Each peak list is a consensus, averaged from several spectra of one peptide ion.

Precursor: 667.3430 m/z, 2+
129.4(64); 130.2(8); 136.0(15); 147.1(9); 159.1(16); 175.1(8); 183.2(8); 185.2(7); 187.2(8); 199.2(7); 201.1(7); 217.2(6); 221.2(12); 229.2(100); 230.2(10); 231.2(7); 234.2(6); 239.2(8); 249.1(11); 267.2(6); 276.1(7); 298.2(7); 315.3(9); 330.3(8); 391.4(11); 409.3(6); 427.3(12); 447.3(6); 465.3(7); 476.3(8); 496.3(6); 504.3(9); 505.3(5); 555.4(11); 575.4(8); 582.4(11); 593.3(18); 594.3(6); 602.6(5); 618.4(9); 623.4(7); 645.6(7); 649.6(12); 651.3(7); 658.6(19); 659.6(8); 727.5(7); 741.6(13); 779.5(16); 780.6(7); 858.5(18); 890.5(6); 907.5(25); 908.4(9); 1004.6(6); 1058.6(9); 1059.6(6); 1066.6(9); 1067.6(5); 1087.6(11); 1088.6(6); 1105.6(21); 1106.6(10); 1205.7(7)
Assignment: KFDSDWKPTPL
ID confidence: almost certain, 99%
Close rivals: none
Theoretical neutral mass: 1332.6714 Da
Explained intensity: 49%
Labelled peaks: 159.1 = immonium W, 229.2 = y2, 276.1 = b2, 330.3 = y3, 391.4 = b3, 409.3 = y4-H2O, 427.3 = y4, 555.4 = y5, 575.4 = b5-H2O, 593.3 = b5, 594.3 = b5 isotope, 658.6 = prec-H2O^2, 741.6 = y6, 779.5 = b6, 780.6 = b6 isotope, 890.5 = b7-NH3, 907.5 = b7, 908.4 = b7 isotope, 1004.6 = b8, 1058.6 = y9, 1059.6 = y9 isotope, 1087.6 = b9-H2O, 1105.6 = b9, 1106.6 = b9 isotope, 1205.7 = y10

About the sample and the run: Taxonomy: Zea mays. Precursor fragmentation: HCD. MS2 resolution: low (0.5 m/z tolerance).